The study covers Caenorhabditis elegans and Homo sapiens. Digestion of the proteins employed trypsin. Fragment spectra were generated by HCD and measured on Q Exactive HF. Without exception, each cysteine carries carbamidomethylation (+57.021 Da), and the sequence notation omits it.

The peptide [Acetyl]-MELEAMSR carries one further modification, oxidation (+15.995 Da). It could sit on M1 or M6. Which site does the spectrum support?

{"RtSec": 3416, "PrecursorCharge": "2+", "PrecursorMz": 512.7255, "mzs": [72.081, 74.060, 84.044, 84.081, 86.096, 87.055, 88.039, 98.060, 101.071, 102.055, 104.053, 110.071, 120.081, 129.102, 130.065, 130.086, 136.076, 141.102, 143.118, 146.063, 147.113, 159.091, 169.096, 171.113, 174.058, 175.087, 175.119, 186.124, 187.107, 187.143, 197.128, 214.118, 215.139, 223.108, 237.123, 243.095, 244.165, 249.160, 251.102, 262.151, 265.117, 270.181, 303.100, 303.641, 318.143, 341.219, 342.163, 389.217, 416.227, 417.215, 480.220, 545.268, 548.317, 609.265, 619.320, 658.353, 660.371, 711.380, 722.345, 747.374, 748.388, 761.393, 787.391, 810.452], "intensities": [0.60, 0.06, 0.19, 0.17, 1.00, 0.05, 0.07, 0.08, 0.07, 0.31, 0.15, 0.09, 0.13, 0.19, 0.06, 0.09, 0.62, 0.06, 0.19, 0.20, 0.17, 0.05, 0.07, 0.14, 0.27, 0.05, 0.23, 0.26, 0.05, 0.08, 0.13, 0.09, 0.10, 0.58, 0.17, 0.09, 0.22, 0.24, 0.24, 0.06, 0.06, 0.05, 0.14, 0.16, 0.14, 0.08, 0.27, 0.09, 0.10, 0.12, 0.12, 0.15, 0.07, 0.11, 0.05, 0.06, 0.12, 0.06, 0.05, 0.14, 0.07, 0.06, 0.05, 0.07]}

Evidence: b1 at 174.058, b2 at 303.100 and y4 at 480.220. Fits M6. Does not fit M1. Assigned site M6: [Acetyl]-MELEAM[Oxidation]SR.

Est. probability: 99%
Peaks accounted for: 84.044 is imm. E-H2O | 86.096 is imm. L/I | 102.055 is imm. E | 104.053 is imm. M | 146.063 is a1 | 174.058 is b1 | 175.119 is y1 | 262.151 is y2 | 303.100 is b2 | 416.227 is y4-CH4SO | 480.220 is y4 | 545.268 is y5-CH4SO | 609.265 is y5 | 658.353 is y6-CH4SO | 722.345 is y6 | 787.391 is y7-CH4SO